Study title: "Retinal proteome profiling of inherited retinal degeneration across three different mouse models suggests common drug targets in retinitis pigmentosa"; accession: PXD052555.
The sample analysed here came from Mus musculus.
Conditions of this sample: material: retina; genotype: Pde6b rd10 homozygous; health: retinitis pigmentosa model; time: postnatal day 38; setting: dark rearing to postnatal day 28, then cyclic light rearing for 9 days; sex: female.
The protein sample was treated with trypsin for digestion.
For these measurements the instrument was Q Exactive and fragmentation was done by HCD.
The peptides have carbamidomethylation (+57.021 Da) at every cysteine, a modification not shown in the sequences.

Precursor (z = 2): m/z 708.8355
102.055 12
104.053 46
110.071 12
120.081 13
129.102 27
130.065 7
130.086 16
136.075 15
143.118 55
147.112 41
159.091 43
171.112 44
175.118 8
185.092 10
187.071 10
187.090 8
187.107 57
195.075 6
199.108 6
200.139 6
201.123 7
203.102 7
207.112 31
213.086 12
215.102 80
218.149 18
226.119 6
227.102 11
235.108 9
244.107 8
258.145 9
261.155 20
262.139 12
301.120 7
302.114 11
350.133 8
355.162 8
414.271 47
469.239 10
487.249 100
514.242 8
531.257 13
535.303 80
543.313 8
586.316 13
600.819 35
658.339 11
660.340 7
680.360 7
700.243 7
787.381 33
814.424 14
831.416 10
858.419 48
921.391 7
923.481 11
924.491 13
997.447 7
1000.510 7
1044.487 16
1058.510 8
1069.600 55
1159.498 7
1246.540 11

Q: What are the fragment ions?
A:
102.055 imm E
129.102 y1-H2O+
130.086 y1-NH3+
143.118 a2+
147.112 y1+
159.091 imm W
171.112 b2+
200.139 y2-H2O+
201.123 y2-NH3+
218.149 y2+
258.145 b3+
355.162 b4-H2O+
414.271 y4+
514.242 y9-NH3++
543.313 y5+
658.339 y6+
787.381 y7+
858.419 y8+

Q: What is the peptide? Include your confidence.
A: GLSDWAEDEPVAK [99%]

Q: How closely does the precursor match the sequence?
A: The deviation from the calculated m/z of 708.8357 is -0.3 ppm.

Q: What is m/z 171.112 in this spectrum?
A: For m/z 171.112, the assignment is b2+: the first 2 residues (GL), charge 1+.

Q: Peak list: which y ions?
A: y1, y2, y4, y5, y6, y7 and y8.